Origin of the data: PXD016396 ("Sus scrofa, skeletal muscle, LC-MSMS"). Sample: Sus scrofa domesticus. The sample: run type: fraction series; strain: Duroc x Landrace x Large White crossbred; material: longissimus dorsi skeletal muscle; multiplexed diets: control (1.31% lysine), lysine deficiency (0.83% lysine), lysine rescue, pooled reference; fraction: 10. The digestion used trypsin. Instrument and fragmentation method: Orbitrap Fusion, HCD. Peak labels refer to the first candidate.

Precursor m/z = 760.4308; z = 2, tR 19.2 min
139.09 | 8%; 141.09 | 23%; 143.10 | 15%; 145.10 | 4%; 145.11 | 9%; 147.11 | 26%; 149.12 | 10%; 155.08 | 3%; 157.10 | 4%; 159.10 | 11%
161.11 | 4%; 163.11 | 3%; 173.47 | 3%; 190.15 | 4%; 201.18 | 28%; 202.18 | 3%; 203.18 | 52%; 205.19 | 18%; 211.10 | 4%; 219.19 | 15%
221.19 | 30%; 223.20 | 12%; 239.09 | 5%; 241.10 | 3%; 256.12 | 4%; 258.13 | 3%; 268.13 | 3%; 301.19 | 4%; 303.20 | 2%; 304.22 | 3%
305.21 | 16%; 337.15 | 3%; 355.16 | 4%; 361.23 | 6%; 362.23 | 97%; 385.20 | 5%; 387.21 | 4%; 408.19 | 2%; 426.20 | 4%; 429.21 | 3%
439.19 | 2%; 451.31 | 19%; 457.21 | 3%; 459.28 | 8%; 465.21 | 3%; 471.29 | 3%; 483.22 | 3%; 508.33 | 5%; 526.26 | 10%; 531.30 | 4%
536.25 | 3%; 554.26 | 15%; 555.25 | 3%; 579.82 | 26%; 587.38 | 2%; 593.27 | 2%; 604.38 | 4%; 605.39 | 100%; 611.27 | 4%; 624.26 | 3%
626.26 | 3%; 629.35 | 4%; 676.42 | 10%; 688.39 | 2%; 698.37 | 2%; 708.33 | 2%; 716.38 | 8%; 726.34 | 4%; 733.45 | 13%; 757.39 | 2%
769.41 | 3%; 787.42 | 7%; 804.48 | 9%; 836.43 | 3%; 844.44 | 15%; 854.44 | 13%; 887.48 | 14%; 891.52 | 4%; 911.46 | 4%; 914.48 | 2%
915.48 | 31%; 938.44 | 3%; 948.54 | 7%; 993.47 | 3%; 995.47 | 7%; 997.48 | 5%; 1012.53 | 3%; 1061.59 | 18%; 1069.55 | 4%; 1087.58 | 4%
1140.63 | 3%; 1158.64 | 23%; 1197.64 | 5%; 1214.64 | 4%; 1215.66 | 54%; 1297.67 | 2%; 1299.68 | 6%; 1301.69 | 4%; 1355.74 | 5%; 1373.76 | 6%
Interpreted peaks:
451.31 → y1 +K(+304.21)
508.33 → y2 +G
605.39 → y3 +P
676.42 → y4 +A
733.45 → y5 +G
804.48 → y6 +A
891.52 → y7 +S
948.54 → y8 +G
1061.59 → y9 +P(+15.99)
531.30 → y9 2+
1158.64 → y10 +P
579.82 → y10 2+
362.23 → b1 +(+304.21)-G
459.28 → b2 +P
629.35 → b4 +P(+15.99)G
716.38 → b5 +S
787.42 → b6 +A
844.44 → b7 +G
915.48 → b8 +A
1012.53 → b9 +P
1069.55 → b10 +G
587.38 → y3-H2O
1140.63 → y10-H2O
698.37 → b5-H2O
769.41 → b6-H2O
688.39 → a5
887.48 → a8
155.08 → internal PG
268.13 → internal PP(+15.99)G
355.16 → internal PP(+15.99)GS
426.20 → internal PP(+15.99)GSA
483.22 → internal PP(+15.99)GSAG
Peptide: (+304.21)-GPP(+15.99)GSAGAPGK(+304.21)
Chance of being right: 0.90
Modified residues: an iTRAQ 8-plex tag on the N-terminus, oxidation on P3 and an iTRAQ 8-plex tag on K11 | Chemical formula: C52[13C]14H110N18[15N]2O20 | Mass error: -9.5 ppm | Intensity explained: 46% | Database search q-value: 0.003 | Source protein: Alpha1 chain of type I collagen (COL1A1, A0A1S7J210) | Observed mass: 1518.847 Da | Stretches of unproven order: none